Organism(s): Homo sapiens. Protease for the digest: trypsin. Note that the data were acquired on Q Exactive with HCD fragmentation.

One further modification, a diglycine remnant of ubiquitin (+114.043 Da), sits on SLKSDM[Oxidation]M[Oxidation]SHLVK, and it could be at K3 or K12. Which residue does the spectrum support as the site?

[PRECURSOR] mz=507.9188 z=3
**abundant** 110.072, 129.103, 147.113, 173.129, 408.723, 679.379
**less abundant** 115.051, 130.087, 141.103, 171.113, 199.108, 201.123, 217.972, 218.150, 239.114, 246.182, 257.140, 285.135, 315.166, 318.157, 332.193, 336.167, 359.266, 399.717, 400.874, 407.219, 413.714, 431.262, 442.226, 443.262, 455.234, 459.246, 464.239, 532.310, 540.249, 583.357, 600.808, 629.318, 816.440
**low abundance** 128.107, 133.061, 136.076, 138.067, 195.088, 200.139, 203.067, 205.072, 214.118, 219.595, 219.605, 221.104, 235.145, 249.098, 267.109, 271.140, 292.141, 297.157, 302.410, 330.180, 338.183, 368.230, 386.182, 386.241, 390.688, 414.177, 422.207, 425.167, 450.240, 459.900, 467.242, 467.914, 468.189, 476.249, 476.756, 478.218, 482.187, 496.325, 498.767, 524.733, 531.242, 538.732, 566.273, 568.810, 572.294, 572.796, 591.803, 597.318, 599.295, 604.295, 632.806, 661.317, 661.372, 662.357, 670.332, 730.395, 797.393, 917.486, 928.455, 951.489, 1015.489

The answer is K3, corresponding to SLK[GG]SDM[Oxidation]M[Oxidation]SHLVK. For y1 at 147.113, y2 at 246.182 and b3 at 443.262, K3 gives a match and placement on K12 gives none.

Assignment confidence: 99%
Annotated peaks: immonium H 110.07, y1-H2O 129.10, y1-NH3 130.09, y1 147.11, a2 173.13, b2 201.12, y2 246.18, b4-NH3^2+ 257.14, int SHL 338.18, y3 359.27, b3 443.26, y4 496.33, y9-H2O^2+ 531.24, y9^2+ 540.25, y5 583.36, y10-CH4SO^2+ 629.32, y10^2+ 661.32, y6 730.40, y8-CH4SO 928.46, y9-CH4SO 1015.49